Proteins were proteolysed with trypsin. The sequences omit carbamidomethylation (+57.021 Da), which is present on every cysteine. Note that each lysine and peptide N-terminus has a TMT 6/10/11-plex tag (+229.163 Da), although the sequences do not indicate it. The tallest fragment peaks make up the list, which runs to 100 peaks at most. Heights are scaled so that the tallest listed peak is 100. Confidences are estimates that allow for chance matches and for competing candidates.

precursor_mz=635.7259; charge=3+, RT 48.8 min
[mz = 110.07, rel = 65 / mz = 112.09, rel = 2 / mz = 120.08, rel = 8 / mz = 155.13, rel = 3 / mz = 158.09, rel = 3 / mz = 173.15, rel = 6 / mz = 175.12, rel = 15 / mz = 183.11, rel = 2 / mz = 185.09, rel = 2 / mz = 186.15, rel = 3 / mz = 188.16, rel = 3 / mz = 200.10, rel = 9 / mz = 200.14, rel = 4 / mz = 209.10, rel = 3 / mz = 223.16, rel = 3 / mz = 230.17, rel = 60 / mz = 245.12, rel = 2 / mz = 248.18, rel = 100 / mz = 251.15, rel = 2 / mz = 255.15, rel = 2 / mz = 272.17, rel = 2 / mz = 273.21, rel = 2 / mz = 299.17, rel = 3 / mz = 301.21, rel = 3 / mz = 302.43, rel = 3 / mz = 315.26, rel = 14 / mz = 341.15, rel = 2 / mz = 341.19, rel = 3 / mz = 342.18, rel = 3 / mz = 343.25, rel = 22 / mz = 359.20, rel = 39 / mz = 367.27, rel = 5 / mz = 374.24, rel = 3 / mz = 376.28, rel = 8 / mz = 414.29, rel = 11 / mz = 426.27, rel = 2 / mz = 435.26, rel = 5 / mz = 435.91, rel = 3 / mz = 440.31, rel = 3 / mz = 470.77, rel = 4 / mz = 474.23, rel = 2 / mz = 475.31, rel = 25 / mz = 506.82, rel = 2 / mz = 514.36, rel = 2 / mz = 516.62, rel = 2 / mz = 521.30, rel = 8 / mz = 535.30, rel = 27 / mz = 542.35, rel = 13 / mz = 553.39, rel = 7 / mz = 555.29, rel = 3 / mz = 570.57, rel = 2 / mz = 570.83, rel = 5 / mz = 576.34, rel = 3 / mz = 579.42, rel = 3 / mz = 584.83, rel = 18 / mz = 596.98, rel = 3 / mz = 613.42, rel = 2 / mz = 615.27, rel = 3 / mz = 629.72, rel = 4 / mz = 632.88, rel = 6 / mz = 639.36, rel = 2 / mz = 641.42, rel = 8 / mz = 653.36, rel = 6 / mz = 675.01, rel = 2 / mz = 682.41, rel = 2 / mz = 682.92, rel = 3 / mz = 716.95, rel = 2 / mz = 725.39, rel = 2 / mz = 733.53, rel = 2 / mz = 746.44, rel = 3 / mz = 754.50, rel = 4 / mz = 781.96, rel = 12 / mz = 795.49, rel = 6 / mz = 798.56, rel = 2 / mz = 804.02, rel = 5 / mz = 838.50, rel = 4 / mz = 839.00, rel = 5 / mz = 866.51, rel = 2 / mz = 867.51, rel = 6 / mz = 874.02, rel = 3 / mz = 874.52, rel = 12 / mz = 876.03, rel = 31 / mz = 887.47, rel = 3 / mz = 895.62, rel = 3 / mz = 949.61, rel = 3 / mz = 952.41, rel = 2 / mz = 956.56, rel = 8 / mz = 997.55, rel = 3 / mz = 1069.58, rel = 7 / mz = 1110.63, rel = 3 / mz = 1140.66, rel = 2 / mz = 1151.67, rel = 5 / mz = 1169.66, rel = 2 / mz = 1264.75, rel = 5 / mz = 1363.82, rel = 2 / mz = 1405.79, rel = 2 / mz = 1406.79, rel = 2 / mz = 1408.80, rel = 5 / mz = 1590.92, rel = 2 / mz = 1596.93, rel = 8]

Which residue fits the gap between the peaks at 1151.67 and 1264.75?
The two peaks differ by 113.08; this matches leucine or isoleucine (L/I), residue mass 113.08.

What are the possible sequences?
IAQVLSDSEKK
Chance of being right: 99%

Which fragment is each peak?
y1 at 376.28, y2 at 733.53, y2(2+) at 367.27, y4 at 949.61, y4(2+) at 475.31, y6 at 1151.67, y6(2+) at 576.34, y7 at 1264.75, y7(2+) at 632.88, y8 at 1363.82, y8(2+) at 682.41, y9(2+) at 746.44, y10(2+) at 781.96, b1 at 343.25, b2 at 414.29, b3 at 542.35, b4 at 641.42, b5 at 754.50, b7 at 956.56, a1 at 315.26, a3 at 514.36, a4 at 613.42, p-H2O(3+) at 629.72, internal AQV at 299.17, whole tag at 230.17, y8(2+) isotope at 682.92